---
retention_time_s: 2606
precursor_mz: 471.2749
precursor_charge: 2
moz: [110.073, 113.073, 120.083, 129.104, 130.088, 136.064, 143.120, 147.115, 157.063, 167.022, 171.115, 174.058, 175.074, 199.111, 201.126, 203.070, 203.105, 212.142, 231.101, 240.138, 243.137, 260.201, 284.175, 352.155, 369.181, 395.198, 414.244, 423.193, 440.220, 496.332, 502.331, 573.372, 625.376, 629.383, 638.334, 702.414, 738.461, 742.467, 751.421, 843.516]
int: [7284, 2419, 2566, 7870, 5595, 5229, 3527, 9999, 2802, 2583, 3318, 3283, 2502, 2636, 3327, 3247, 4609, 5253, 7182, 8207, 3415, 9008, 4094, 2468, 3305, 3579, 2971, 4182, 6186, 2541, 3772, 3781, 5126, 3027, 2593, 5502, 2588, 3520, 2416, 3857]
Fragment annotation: 129.104: y1-H2O, 130.088: y1-NH3, 147.115: y1, 212.142: a2, 240.138: b2, 260.201: y2, 352.155: b3-NH3, 369.181: b3, 423.193: b4-NH3, 440.220: b4, 502.331: y4, 573.372: y5, 702.414: y6
Assignment: [+26.0157]-VNEALEIK
Conf.: highly likely
Modifications: an acetaldehyde adduct on the N-terminus
Calculated mass: 940.5229 Da
Source protein: Large ribosomal subunit protein uL10 (rplJ, A0A1D2L463)
Species: Brochothrix thermosphacta
Stretches of unproven order: V1-N2, L5-E6

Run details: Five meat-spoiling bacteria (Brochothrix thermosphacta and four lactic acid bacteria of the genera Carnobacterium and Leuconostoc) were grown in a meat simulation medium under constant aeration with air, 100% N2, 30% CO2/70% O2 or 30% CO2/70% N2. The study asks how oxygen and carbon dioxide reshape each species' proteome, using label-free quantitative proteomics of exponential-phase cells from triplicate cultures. The sample: material: bacterial cells; medium: meat simulation medium; time: exponential growth phase. enzyme=trypsin. Spectra from Q Exactive HF-X, fragmentation method HCD.